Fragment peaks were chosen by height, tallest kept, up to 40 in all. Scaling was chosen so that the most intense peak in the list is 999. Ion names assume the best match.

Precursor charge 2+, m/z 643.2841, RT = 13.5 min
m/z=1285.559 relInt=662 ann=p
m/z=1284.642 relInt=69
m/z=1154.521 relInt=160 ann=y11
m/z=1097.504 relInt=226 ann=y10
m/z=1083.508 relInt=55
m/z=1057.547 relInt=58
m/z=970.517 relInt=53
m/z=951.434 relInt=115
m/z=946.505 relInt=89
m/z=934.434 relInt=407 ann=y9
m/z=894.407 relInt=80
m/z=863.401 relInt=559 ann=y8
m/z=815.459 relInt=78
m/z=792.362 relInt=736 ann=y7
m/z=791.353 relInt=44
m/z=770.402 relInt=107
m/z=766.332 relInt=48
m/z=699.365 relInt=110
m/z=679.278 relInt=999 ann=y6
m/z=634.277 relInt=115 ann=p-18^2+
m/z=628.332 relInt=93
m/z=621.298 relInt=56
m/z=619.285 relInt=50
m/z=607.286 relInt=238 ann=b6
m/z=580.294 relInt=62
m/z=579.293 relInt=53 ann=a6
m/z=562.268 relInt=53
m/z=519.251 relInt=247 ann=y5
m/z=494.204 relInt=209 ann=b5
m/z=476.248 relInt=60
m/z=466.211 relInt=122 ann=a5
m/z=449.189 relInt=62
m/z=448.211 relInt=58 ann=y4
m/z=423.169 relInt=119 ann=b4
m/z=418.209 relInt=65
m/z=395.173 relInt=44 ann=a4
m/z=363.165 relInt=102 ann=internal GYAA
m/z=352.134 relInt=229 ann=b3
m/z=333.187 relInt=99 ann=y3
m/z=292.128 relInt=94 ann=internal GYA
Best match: MGYAALC(cam)ADTGR
Assignment confidence: near certain, 99%
Other contenders: none in contention
Modifications: carbamidomethylation on C7
Molecular formula: C52H84N16O18S2
Calculated mass: 1284.5591 Da
Share of listed intensity explained: 80%
Backbone bonds with an ion: 9 of 11
Organism: Akkermansia muciniphila
Residues whose order the peaks leave open: T10-R12
Further peaks fit a co-eluting peptide: NLSSLAAPETPGK [z=2] - y6 628.33, y7 699.37, y8 770.40, y10 970.52, y11 1057.55

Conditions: organism=Akkermansia muciniphila ATCC BAA-835. Sample conditions: strain: ATCC BAA-835; treatment: monoculture; medium: BHI base medium; material: cell pellet; time: 24 h. Proteolytic enzyme: trypsin. The instrument in this experiment was timsTOF Pro.